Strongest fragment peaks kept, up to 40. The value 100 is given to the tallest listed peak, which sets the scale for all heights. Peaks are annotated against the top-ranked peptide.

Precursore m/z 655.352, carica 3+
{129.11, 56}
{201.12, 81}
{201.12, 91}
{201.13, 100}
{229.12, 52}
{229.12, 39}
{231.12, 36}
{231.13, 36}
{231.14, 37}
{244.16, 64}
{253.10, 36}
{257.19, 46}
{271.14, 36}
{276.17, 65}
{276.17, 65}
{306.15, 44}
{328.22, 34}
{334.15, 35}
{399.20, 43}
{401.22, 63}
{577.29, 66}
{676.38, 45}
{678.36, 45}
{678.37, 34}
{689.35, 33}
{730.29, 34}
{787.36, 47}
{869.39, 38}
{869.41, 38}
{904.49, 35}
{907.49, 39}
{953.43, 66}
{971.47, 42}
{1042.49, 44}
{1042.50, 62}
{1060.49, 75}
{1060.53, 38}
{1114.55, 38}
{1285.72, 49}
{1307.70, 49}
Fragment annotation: y2 = 244.16 | y4 = 577.29 | y5 = 678.36 | y7 = 904.49 | b2 = 229.12 | b7 = 787.36 | b10 = 1060.53 | b9-H2O = 971.47 | b10-H2O = 1042.50 | a2 = 201.12
Likeliest peptide: EVKDVTDTTALITWFKP (confidence 90%)
PTMs: none
Monoisotopic mass: 1963.0302 Da
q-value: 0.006
Taxon: Homo sapiens

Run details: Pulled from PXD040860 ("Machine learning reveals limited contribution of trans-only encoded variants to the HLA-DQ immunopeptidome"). The sample was prepared from Homo sapiens. Note that the peptides were measured with no protease digestion. The peptides were measured on TripleTOF 5600.